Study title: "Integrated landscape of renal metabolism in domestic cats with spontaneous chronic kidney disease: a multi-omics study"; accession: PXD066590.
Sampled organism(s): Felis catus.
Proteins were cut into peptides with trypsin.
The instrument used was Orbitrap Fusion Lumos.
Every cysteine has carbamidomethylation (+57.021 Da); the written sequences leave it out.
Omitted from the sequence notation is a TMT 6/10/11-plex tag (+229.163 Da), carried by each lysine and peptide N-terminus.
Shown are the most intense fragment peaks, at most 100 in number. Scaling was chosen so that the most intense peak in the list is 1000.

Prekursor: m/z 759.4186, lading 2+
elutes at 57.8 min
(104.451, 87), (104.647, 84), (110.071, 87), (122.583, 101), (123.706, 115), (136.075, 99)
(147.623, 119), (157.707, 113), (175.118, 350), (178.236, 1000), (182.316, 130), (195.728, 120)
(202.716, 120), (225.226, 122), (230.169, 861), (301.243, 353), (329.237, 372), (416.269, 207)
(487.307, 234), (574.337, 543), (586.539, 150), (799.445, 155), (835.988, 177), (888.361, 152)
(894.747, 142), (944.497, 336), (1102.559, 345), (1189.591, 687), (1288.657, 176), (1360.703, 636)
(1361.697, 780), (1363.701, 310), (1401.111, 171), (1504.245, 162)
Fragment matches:
175.118 → y1
230.169 → intact tag
301.243 → a1
329.237 → b1
416.269 → b2
487.307 → b3
574.337 → b4
799.445 → b6
944.497 → y8
1102.559 → y10
1189.591 → y11
Suggested sequence: VSASPQSLCALR (99%)
Theoretical neutral mass: 1516.8235 Da
Share of listed intensity explained: 46%
From protein: Alpha-2-macroglobulin (A2M, A0ABI7YCN6)
Position in protein: 576-587
Taxon: Felis catus
Observed mass: 1516.823 Da